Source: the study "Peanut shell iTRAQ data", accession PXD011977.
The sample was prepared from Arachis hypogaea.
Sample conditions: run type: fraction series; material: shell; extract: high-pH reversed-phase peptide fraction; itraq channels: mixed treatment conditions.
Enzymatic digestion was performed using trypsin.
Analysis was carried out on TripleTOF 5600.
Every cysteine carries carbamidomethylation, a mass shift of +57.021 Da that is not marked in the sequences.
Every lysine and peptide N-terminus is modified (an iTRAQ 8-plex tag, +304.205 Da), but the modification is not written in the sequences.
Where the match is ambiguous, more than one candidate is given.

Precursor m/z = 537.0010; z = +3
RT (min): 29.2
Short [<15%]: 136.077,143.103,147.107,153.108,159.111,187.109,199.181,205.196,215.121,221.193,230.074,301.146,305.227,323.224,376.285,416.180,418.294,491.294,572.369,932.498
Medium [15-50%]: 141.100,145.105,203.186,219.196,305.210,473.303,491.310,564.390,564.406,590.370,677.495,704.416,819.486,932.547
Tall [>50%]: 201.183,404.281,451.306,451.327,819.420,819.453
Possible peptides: {"VSVNDIIIK": "high, 99%"}
Modified residues: only the fixed ones | Molecular formula: C59[13C]14H129N17[15N]2O20 | Calculated mass: 1608.0072 Da | Precursor mass error: -16.1 ppm | Explained intensity: 42% | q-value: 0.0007 | Source protein: Acetyltransferase component of pyruvate dehydrogenase complex (Ahy_B09g098673, A0A444XRV9) | Protein positions: 457-465 | Organism: Arachis hypogaea | Stretches of unproven order: I8-K9
Fragment assignments: {"whole tag": 305.21, "a_1": 376.29, "b_1": 404.28, "int(SVND)": 416.18, "b_2-H2O": 473.30, "b_2": 491.31, "y_2": 564.41, "b_3-H2O": 572.37, "b_3": 590.37, "y_3": 677.50, "b_4": 704.42, "b_5": 819.45, "b_6": 932.55}